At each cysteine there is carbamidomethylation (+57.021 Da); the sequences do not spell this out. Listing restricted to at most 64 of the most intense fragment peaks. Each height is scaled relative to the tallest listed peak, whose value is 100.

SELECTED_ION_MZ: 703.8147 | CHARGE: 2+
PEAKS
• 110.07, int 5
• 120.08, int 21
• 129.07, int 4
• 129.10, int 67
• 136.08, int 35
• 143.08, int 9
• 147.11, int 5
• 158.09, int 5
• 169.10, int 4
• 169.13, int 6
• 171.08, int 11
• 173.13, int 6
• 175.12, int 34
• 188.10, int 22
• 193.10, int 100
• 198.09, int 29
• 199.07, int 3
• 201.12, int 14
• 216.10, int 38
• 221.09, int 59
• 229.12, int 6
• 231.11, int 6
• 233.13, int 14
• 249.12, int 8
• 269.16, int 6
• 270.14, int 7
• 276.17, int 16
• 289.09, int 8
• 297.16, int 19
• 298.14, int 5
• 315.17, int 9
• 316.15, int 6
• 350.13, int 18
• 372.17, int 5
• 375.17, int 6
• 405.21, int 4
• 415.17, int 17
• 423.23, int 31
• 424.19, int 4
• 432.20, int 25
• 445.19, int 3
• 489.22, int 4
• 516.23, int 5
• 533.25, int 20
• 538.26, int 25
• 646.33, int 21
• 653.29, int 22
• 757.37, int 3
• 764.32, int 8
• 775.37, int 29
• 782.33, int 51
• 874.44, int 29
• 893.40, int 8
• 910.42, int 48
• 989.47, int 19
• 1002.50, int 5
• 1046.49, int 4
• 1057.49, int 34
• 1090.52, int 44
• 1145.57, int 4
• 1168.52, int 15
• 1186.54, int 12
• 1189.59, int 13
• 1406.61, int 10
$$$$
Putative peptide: GYEFKEDDFTR (prob. 99%)
PTMs: none
Chemical formula: C63H87N15O22
Calculated monoisotopic mass: 1405.6150 Da
Intensity explained: 50%
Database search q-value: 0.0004
Neutral mass: 1405.615 Da
Peaks accounted for: {"175.12": "y1", "276.17": "y2", "423.23": "y3", "538.26": "y4", "653.29": "y5", "782.33": "y6", "910.42": "y7", "1057.49": "y8", "1186.54": "y9", "221.09": "b2", "350.13": "b3", "158.09": "y1-NH3", "764.32": "y6-H2O", "893.40": "y7-NH3", "1168.52": "y9-H2O", "193.10": "a2", "1406.61": "parent", "231.11": "int. FT-H2O", "249.12": "int. FT", "405.21": "int. EFK", "120.08": "imm(F)", "136.08": "imm(Y)"}

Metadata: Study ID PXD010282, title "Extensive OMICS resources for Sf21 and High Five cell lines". Organisms in this study: Spodoptera frugiperda and Trichoplusia ni. Experimental condition: strain: Sf21; material: cells; extract: tryptic peptides, high pH reversed-phase prefractionated; method: MaxQuant Andromeda peak list, HCD FTMS. The digestion used trypsin. Multiply charged fragments may be listed at their singly charged m/z, since the data were charge-deconvoluted.